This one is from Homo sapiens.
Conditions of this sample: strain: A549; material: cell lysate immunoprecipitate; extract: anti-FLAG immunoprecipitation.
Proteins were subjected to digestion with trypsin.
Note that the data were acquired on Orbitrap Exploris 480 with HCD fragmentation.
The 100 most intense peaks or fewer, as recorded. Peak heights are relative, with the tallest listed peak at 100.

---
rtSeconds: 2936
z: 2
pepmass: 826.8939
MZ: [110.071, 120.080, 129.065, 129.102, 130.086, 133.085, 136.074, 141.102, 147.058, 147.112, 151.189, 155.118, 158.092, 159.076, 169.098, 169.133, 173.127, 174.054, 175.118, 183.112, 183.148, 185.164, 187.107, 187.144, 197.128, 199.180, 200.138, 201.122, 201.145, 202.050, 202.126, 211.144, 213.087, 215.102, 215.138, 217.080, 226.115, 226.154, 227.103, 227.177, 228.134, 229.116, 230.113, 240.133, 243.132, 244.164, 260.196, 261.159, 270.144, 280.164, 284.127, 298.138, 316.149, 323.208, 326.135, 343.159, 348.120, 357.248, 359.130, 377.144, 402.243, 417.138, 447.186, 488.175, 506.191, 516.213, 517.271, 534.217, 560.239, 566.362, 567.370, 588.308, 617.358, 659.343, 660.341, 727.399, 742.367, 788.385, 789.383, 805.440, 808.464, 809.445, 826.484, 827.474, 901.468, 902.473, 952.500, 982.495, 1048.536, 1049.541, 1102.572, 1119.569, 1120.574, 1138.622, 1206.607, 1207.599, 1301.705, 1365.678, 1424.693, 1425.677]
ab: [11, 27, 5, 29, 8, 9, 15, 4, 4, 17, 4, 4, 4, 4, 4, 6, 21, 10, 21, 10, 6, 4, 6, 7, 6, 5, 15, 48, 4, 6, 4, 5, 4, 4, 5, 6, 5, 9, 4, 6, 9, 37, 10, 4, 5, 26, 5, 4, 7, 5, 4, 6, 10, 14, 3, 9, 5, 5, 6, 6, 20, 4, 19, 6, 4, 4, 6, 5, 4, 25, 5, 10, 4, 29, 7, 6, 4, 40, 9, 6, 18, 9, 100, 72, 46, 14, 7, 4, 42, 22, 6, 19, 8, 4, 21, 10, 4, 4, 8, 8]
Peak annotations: 175.118: y(1), 402.243: y(3), 517.271: y(4), 588.308: y(5), 659.343: y(6), 788.385: y(7), 901.468: y(8), 1048.536: y(9), 1119.569: y(10), 1206.607: y(11), 229.116: b(2), 447.186: b(3), 534.217: b(4), 158.092: y(1)-17, 201.122: a(2), 159.076: int(SA), 200.138: int(NL-28), 215.138: int(LE-28), 228.134: int(NL), 243.132: int(LE), 261.159: int(FL), 343.159: int(DNL), 348.120: int(EW(diox)), 359.130: int(W(diox)SA-18), 377.144: int(W(diox)SA), 120.080: immonium F, 202.126: a(2)+i, 660.341: y(6)+i, 789.383: y(7)+i, 902.473: y(8)+i, 1049.541: y(9)+i, 1120.574: y(10)+i
Rank 1: VEW(diox)SAFLEAADNLR (prob. 90%)
Mods: dioxidation on W3
Error: -6.6 ppm
From protein: Multifunctional methyltransferase subunit TRM112-like protein (TRMT112, Q9UI30)
Taxon: Homo sapiens
Measured neutral mass: 1651.773 Da
Residues the ladder does not order: V1-E2, N12-L13